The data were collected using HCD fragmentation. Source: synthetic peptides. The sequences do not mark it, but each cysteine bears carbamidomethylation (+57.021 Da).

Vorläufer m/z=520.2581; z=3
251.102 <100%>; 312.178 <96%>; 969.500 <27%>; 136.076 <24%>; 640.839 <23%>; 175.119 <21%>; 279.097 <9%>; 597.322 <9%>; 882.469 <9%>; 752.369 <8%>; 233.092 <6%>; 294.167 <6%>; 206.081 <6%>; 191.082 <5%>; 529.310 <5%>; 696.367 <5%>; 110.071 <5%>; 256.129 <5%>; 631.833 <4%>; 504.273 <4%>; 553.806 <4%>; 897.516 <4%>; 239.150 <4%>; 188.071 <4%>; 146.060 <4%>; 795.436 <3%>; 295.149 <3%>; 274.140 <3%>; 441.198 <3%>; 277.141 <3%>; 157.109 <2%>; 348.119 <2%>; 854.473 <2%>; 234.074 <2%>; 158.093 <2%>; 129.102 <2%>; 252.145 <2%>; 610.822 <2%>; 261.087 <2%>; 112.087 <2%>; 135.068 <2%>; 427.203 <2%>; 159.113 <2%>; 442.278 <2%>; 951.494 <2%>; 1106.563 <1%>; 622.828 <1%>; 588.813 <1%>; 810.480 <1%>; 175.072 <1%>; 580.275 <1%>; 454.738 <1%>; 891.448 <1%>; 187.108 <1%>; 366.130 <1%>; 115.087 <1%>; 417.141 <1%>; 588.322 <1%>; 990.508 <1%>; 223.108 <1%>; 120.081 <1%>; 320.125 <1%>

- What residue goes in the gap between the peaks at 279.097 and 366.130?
  Gap: 87.033 | Match: serine (S) | Residue mass: 87.032

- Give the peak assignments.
  110.07 -> imm(H) | 112.09 -> imm(R-NH3) | 136.08 -> imm(Y) | 157.11 -> y1-H2O | 158.09 -> y1-NH3 | 159.11 -> internal-SV-CO | 175.07 -> internal-SS | 175.12 -> y1 | 187.11 -> internal-SV | 251.10 -> a2 | 256.13 -> internal-SSV-H2O | 261.09 -> b2-H2O | 274.14 -> internal-SSV | 279.10 -> b2 | 294.17 -> y2-H2O | 295.15 -> y2-NH3 | 312.18 -> y2 | 348.12 -> b3-H2O | 366.13 -> b3 | 427.20 -> y3 | 441.20 -> internal-PVED | 442.28 -> internal-SVVR | 454.74 -> y7 2+ | 504.27 -> y8 2+ | 553.81 -> y9 2+ | 588.32 -> y10-H2O 2+ | 588.81 -> y10-NH3 2+ | 597.32 -> y10 2+ | 631.83 -> y11-H2O 2+ | 640.84 -> y11 2+ | 752.37 -> y6 | 891.45 -> y7-NH3 | 990.51 -> y8-NH3

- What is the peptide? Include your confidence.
  - DYSSVVRPVEDHR, confident, 99%